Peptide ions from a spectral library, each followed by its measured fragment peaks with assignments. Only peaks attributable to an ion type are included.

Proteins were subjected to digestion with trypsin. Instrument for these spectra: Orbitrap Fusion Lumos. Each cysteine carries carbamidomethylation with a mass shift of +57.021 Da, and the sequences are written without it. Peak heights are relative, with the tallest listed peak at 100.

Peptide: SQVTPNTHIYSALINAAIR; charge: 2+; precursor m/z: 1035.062
110.071 5 [imm. H]
175.119 10 [y1]
199.070 2 [b2-NH3]
201.123 10 [int. VT]
212.102 6 [int. PN]
216.097 47 [b2]
223.154 2 [int. HI-CO]
239.114 2 [int. TH]
251.148 2 [int. HI]
272.160 2 [int. SAL]
295.139 3 [int. TPN-H2O]
313.149 8 [int. TPN]
315.165 18 [b3]
352.199 3 [int. THI]
370.209 2 [int. INAA]
398.203 4 [b4-H2O]
416.213 10 [b4]
430.277 3 [y4]
450.210 13 [int. PNTH]
544.322 6 [y5]
563.293 10 [int. PNTHI]
627.299 2 [b6]
657.401 9 [y6]
728.363 2 [b7]
770.483 9 [y7]
841.520 12 [y8]
847.397 3 [b8-H2O]
865.416 8 [b8]
869.476 3 [y16-NH3++]
928.550 27 [y9]
978.509 3 [b9]
1026.551 4 [prec-NH3++]
1091.617 100 [y10]
1204.701 49 [y11]
1341.768 19 [y12]
1442.804 12 [y13]
1556.841 7 [y14]
1635.886 9 [y15-H2O]
1653.901 87 [y15]
1754.951 14 [y16]
2069.119 31 [prec]
How sure: confident